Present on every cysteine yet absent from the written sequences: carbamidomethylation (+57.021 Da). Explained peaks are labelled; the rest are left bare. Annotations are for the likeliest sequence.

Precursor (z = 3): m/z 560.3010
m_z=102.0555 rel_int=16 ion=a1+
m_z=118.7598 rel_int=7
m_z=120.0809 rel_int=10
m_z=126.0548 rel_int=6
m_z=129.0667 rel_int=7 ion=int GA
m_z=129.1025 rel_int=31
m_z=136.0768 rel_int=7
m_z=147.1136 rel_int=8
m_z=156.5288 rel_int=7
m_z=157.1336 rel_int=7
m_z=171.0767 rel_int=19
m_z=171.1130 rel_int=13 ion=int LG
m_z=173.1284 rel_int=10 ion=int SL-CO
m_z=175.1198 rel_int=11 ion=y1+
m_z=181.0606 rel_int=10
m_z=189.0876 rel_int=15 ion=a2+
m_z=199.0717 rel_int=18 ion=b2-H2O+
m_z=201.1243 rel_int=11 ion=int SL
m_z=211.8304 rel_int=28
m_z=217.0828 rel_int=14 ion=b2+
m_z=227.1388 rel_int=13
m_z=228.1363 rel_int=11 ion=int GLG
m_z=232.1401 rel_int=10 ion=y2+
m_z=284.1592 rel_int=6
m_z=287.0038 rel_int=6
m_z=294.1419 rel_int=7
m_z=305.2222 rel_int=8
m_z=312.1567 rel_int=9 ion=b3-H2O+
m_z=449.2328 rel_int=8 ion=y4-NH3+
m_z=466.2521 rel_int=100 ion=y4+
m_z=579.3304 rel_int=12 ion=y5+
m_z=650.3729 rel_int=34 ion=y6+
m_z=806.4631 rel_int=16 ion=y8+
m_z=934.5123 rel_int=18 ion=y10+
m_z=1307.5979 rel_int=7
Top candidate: ESLGSTGLGAGVAIPHGR
Reliability: 0.90
Mods: none | Formula: C71H119N23O24 | Monoisotopic mass: 1677.8798 Da | Precursor mass error: +0.8 ppm | Intensity explained: 64% | Protein match: PTS IIA-like nitrogen-regulatory protein PtsN (H16_A0384, Q0KEN7) | Order not fixed by the main ion series: E1-S2, L3-L8, G9-A10, G11-V12, P15-H16

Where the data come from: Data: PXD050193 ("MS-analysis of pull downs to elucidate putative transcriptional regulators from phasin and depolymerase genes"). organism=Cupriavidus necator H16. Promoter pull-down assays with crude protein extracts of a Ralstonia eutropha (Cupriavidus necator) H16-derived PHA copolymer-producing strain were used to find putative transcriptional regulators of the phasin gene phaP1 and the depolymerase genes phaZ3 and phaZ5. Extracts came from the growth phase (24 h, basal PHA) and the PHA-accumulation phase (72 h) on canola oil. Enzymatic digestion was performed using trypsin. The mass spectrometer was Q Exactive HF. Fragment peaks have been charge-reduced to 1+ wherever their charge could be determined.